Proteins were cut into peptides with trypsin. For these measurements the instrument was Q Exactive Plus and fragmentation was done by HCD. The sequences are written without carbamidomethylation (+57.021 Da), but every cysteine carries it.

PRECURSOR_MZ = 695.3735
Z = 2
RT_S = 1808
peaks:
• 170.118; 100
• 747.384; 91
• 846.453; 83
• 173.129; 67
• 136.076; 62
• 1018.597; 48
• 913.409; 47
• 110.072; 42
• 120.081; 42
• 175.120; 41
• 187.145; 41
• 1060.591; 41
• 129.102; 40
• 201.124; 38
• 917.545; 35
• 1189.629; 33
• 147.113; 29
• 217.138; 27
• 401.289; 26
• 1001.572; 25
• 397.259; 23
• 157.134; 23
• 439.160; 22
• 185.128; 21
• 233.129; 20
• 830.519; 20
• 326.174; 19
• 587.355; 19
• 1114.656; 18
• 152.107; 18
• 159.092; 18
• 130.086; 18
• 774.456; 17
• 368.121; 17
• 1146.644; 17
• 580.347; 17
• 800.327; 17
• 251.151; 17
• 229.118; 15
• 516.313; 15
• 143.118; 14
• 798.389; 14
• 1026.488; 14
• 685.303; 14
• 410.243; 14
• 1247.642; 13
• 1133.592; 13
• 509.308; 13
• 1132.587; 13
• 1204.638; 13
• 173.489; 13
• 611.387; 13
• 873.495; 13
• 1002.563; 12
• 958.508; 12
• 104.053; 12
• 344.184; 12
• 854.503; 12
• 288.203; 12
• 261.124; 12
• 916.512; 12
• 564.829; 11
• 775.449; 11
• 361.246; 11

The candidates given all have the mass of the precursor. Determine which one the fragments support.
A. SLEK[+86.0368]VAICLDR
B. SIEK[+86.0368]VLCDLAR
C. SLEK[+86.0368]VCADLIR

Best fit: C
Matched ions (b and y): 6 for A, 6 for B and 10 for C.

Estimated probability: 0.90
Matched peaks:
a2 173.129
y1 175.120
b2 201.124
y2 288.203
y3 401.289
y4 516.313
y5 587.355
y6 747.384
y7 846.453
y8 1060.591
y9 1189.629